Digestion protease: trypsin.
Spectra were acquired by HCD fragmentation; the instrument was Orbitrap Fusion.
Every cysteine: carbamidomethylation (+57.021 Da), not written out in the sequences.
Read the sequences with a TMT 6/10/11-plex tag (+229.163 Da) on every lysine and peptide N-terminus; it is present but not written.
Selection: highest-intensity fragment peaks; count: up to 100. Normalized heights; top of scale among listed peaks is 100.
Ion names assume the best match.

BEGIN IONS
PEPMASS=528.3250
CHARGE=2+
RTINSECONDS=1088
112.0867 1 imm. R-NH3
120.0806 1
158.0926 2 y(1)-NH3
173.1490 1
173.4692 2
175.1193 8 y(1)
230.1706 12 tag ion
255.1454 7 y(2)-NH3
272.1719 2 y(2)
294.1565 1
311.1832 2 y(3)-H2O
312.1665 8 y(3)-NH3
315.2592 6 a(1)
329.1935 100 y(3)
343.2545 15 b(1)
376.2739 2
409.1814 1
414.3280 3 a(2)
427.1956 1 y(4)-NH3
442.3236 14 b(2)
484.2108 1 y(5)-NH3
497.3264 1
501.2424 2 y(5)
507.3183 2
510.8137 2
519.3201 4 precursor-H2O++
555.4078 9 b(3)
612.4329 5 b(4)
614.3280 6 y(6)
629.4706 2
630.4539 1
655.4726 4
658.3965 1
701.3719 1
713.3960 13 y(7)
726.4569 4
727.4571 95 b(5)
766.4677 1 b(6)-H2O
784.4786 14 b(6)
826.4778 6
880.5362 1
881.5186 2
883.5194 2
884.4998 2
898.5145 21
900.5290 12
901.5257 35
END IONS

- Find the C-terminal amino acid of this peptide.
  R (arginine).

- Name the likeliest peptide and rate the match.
  LVLGDGPR
How sure: very strong, 99%

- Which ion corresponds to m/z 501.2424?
  The peak at m/z 501.2424 comes from y(5), that is, the last 5 residues (GDGPR), charge 1+.

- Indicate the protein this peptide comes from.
  SRCR domain-containing protein (CHLRE_10g458900v5, A0A2K3DBQ8), residues 90 to 97.

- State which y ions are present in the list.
  y1, y2, y3, y5, y6 and y7.

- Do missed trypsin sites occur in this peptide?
  No missed sites.